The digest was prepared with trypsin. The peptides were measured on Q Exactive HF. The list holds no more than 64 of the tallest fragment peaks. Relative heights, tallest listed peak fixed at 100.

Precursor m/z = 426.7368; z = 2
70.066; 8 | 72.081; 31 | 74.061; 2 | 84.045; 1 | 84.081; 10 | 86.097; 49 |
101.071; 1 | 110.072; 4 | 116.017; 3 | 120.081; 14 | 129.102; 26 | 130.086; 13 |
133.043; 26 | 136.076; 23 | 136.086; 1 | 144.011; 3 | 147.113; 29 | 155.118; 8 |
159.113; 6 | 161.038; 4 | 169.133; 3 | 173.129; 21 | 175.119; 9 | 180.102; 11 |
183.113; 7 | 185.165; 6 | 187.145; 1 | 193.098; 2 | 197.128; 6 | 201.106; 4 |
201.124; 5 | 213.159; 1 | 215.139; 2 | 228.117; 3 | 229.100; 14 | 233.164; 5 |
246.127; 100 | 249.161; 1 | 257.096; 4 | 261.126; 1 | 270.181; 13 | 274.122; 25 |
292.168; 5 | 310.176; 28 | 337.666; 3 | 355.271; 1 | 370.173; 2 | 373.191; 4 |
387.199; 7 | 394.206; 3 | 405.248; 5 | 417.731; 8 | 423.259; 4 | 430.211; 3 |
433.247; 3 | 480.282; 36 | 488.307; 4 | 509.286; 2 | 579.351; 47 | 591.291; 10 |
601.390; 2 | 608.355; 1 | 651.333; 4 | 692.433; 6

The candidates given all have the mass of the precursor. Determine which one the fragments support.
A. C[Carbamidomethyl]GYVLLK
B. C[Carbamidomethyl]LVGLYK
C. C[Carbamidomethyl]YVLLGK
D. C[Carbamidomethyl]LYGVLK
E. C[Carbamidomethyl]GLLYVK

C[Carbamidomethyl]LVGLYK (B). Matched fragment ions of the b and y series: 2 for A, 9 for B, 2 for C, 4 for D and 2 for E.

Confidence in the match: 0.99
Assigned peaks:
| m/z | ion |
|---|---|
| 72.081 | imm(V) |
| 84.081 | imm(K-NH3) |
| 86.097 | imm(L/I) |
| 129.102 | y1-H2O |
| 130.086 | y1-NH3 |
| 133.043 | a1 |
| 136.076 | imm(Y) |
| 147.113 | y1 |
| 185.165 | internal LV-CO |
| 213.159 | internal LV |
| 246.127 | a2 |
| 270.181 | internal LVG |
| 274.122 | b2 |
| 292.168 | y2-H2O |
| 310.176 | y2 |
| 373.191 | b3 |
| 405.248 | y3-H2O |
| 417.731 | parent-H2O++ |
| 423.259 | y3 |
| 430.211 | b4 |
| 433.247 | internal VGLY |
| 480.282 | y4 |
| 579.351 | y5 |
| 692.433 | y6 |